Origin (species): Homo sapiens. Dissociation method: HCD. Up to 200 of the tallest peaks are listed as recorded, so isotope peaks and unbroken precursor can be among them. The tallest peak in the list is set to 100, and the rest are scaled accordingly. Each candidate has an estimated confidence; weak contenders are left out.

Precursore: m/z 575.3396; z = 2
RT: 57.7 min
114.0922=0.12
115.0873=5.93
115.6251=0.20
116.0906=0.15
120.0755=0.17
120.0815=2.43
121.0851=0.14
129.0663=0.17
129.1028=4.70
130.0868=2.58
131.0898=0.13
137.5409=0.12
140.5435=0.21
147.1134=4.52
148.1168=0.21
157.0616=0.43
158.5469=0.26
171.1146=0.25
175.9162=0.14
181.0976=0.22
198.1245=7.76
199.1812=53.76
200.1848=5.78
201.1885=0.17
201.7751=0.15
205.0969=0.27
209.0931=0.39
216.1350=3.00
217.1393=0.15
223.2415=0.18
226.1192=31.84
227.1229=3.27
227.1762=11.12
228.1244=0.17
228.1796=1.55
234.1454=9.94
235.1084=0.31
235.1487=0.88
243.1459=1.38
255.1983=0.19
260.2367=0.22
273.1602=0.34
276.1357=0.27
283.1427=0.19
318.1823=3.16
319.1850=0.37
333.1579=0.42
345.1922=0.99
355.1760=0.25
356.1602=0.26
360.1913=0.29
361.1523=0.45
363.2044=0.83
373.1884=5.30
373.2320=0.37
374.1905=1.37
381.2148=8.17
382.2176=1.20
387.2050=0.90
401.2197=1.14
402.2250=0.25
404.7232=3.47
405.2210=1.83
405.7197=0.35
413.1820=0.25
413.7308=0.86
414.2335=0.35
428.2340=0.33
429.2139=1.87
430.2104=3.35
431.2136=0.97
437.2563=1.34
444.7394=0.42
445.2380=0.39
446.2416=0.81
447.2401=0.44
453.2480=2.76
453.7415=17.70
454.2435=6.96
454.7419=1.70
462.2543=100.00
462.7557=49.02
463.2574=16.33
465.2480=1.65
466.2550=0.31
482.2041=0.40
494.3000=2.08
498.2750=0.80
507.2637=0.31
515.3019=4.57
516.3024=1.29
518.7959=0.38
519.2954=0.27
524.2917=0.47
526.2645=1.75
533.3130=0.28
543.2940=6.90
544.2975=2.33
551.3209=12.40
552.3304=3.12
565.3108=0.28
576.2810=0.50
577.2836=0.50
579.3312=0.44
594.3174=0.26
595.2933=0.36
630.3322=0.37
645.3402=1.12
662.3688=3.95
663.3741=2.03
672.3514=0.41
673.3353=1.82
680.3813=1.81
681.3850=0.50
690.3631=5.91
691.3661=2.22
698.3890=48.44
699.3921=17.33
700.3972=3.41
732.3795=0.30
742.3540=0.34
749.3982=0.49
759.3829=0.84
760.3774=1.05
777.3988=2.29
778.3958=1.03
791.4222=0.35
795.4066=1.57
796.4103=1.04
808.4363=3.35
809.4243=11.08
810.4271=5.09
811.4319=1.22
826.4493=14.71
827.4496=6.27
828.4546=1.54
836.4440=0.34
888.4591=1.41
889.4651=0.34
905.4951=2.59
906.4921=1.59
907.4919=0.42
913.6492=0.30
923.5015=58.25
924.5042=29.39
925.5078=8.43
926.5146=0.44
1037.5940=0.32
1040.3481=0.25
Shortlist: {"LIPQFGLFSK": "99%"}
Formula: C57H88N12O13
Theoretical neutral mass: 1148.6594 Da
Error: +4.6 ppm
Cleavages seen: 9 of 9
Source protein: Serine protease inhibitor Kazal-type 2 (SPINK2, P20155)
Order taken from the database: none
Peak assignments: 462.2543 y8^2, 923.5015 y8, 199.1812 a2, 462.7557 y8^2 iso1, 698.3890 y6, 226.1192 internal PQ, 924.5042 y8 iso1, 453.7415 y8-NH3^2, 699.3921 y6 iso1, 463.2574 y8^2 iso2, 826.4493 y7, 551.3209 y5, 227.1762 b2, 809.4243 y7-NH3, 234.1454 y2, 925.5078 y8 iso2, 381.2148 y3, 198.1245 internal PQ-CO, 454.2435 y8-NH3^2 iso1, 543.2940 internal PQFGL, 827.4496 y7 iso1, 690.3631 internal PQFGLF, 200.1848 a2 iso1, 373.1884 internal PQF, 810.4271 y7-NH3 iso1, 129.1028 y1-H2O, 147.1134 y1, 404.7232 y7-H2O^2, 700.3972 y6 iso2, 808.4363 y7-H2O, 430.2104 internal PQFG, 227.1229 internal PQ iso1, 318.1823 internal FGL, 216.1350 y2-H2O, 453.2480 y8-H2O^2, 905.4951 y8-H2O, 130.0868 y1-NH3, 120.0815 imm F, 544.2975 internal PQFGL iso1, 691.3661 internal PQFGLF iso1, 494.3000 y4, 405.2210 y7-H2O^2 iso1, 680.3813 y6-H2O, 454.7419 y8-NH3^2 iso2, 465.2480 internal FGLF, 906.4921 y8-H2O iso1, 228.1796 b2 iso1, 828.4546 y7 iso2, 374.1905 internal PQF iso1, 811.4319 y7-NH3 iso2, 382.2176 y3 iso1, 431.2136 internal PQFG iso1, 235.1487 y2 iso1, 413.7308 y7^2, 363.2044 y3-H2O, 446.2416 internal QFGL, 681.3850 y6-H2O iso1, 926.5146 y8 iso3, 907.4919 y8-H2O iso2, 333.1579 internal QFG, 518.7959 y9^2, 319.1850 internal FGL iso1, 414.2335 y7^2 iso1, 405.7197 y7-H2O^2 iso2, 235.1084 internal FS, 466.2550 internal FGLF iso1, 533.3130 y5-H2O, 276.1357 internal QF, 205.0969 internal FG, 519.2954 y9^2 iso1, 171.1146 internal GL, 148.1168 y1 iso1, 201.1885 a2 iso2, 228.1244 internal PQ iso2, 217.1393 y2-H2O iso1, 121.0851 imm F iso1, 131.0898 y1-NH3 iso1